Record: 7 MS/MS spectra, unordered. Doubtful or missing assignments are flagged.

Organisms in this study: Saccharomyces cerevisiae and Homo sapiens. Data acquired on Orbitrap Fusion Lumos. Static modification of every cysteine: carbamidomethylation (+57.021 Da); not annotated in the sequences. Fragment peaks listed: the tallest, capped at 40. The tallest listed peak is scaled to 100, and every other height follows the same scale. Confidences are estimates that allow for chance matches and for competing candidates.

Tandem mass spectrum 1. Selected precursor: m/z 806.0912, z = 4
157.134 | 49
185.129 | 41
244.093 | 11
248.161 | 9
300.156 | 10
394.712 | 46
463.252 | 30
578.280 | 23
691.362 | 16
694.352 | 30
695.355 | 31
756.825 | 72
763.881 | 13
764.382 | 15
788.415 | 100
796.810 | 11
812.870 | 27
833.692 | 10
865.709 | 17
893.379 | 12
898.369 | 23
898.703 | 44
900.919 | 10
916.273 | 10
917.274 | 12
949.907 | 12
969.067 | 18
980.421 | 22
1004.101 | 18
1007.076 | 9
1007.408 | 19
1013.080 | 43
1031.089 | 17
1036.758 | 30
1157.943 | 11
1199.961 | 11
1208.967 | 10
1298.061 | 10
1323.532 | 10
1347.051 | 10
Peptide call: no reliable match

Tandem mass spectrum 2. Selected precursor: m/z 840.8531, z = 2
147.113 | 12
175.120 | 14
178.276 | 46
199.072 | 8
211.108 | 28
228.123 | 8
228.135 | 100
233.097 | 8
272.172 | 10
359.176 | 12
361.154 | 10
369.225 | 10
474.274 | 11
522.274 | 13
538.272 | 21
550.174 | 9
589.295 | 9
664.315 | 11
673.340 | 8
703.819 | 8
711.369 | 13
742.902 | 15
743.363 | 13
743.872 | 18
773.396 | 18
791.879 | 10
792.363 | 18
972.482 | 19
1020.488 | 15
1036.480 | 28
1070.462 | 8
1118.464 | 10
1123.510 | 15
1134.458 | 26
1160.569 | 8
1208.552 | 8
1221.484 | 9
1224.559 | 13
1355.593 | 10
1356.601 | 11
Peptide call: VQMTSPSSTGS[Phospho]PM[Oxidation]FK (confidence 90%)
Labelled peaks:
147.113 y1
538.272 y4
1134.458 y10
1221.484 y11
228.135 b2
359.176 b3
474.274 y4-CH4SO
664.315 y6-H3PO4
1036.480 y10-H3PO4
1070.462 y10-CH4SO
1123.510 y11-H3PO4
1224.559 y12-H3PO4
1355.593 y13-H3PO4
211.108 b2-NH3
233.097 int. MT
361.154 int. QMT
1356.601 y13-H3PO4 iso1

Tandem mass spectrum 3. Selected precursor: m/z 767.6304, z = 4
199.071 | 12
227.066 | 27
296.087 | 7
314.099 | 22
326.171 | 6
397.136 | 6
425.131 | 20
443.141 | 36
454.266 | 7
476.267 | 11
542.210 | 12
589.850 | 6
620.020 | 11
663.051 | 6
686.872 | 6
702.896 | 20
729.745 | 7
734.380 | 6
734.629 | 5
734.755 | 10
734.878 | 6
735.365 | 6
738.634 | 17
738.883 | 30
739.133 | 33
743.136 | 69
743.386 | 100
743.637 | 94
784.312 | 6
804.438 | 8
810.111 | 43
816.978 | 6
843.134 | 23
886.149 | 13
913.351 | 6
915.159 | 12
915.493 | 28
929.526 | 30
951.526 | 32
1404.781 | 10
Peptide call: unassigned

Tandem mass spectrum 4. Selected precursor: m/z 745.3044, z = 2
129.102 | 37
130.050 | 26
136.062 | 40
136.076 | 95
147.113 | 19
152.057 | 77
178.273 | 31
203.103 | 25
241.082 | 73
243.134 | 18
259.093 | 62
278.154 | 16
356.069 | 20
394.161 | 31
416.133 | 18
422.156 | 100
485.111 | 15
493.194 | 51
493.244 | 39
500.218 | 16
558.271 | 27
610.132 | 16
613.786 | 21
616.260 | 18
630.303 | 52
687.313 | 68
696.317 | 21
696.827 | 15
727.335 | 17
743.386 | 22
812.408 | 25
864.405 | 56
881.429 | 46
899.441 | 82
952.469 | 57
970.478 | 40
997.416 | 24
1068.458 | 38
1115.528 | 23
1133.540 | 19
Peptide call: [Acetyl]-SEYASS[Phospho]IHSQMK (confidence 95%)
Labelled peaks:
147.113 y1
278.154 y2
493.244 y4
630.303 y5
743.386 y6
997.416 y8
1068.458 y9
616.260 y10^2
130.050 b1
259.093 b2
422.156 b3
493.194 b4
129.102 y1-H2O
812.408 y7-H3PO4
899.441 y8-H3PO4
970.478 y9-H3PO4
1133.540 y10-H3PO4
241.082 b2-H2O
394.161 a3
696.317 precursor-H3PO4^2
136.076 immonium Y
696.827 precursor-H3PO4^2 iso1

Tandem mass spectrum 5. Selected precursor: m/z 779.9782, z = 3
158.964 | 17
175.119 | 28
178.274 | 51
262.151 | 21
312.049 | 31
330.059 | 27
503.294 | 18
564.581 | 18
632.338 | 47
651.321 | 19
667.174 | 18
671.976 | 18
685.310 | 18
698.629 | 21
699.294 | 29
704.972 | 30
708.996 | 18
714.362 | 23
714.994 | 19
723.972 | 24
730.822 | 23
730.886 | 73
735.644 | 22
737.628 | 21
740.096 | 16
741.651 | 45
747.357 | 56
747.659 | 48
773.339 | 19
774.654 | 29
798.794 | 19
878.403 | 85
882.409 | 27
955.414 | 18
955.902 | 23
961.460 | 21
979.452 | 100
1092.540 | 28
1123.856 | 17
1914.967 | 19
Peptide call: no peptide assigned

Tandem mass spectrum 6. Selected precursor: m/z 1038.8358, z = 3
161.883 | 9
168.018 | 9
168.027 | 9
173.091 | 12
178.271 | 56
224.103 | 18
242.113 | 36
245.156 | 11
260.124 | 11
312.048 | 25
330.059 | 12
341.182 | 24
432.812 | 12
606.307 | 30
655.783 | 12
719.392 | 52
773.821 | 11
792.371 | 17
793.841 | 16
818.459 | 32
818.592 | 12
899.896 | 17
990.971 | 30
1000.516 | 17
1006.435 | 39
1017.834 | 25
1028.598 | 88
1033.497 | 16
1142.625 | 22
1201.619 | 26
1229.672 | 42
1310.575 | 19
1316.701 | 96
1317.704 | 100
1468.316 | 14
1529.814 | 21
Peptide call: none found

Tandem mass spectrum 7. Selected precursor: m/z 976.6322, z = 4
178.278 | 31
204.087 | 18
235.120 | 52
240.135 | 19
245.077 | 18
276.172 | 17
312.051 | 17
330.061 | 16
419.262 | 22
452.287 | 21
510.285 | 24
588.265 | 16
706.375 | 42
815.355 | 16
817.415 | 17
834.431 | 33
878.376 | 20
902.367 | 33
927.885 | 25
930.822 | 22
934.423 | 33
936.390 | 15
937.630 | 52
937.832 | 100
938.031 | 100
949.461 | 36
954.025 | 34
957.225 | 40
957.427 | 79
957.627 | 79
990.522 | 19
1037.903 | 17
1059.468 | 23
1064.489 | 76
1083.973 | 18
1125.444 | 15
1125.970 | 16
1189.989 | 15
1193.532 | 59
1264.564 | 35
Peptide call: no peptide assigned